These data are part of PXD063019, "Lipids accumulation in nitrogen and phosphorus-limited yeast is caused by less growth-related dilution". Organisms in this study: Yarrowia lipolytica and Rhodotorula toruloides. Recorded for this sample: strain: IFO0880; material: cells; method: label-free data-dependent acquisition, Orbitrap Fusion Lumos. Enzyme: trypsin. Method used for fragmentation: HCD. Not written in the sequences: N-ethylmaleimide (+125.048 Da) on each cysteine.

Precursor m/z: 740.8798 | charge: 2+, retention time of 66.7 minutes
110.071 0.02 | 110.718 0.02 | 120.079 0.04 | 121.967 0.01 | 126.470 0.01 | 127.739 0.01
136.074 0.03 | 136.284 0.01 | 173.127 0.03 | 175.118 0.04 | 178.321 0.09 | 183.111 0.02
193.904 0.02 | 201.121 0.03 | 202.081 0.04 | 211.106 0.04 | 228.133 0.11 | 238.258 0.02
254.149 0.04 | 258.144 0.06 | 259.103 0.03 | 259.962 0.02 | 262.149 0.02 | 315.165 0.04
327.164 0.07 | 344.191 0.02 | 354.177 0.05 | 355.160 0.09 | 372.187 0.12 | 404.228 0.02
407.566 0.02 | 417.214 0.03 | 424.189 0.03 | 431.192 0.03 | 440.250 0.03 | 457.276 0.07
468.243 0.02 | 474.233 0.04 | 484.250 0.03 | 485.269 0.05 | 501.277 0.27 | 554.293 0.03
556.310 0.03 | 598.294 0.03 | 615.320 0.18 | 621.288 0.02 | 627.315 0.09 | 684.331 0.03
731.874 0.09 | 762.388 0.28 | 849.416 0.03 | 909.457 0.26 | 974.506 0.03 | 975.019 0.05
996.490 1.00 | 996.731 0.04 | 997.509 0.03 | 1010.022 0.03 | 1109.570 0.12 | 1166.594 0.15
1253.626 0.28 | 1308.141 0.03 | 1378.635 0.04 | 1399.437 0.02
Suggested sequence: LNSGISFFNPTQR
Match confidence: 0.99
Chemical formula: C66H101N19O20
Error: -1.3 ppm
Marked peaks: 120.079 is immonium F, 173.127 is int. IS-CO, 175.118 is y1, 183.111 is int. IS-H2O, 201.121 is int. IS, 202.081 is int. NS, 211.106 is b2-NH3, 228.133 is b2, 258.144 is int. SGI, 259.103 is int. NSG, 315.165 is b3, 327.164 is int. PTQ, 344.191 is a4, 354.177 is b4-H2O, 355.160 is b4-NH3, 372.187 is b4, 404.228 is y3, 457.276 is a5, 468.243 is b5-NH3, 484.250 is y4-NH3, 485.269 is b5, 501.277 is y4, 554.293 is b6-H2O, 598.294 is y5-NH3, 615.320 is y5, 627.315 is y11(2+), 684.331 is y12(2+), 731.874 is parent-H2O(2+), 762.388 is y6, 849.416 is b8-NH3, 909.457 is y7, 996.490 is y8, 1109.570 is y9, 1166.594 is y10, 1253.626 is y11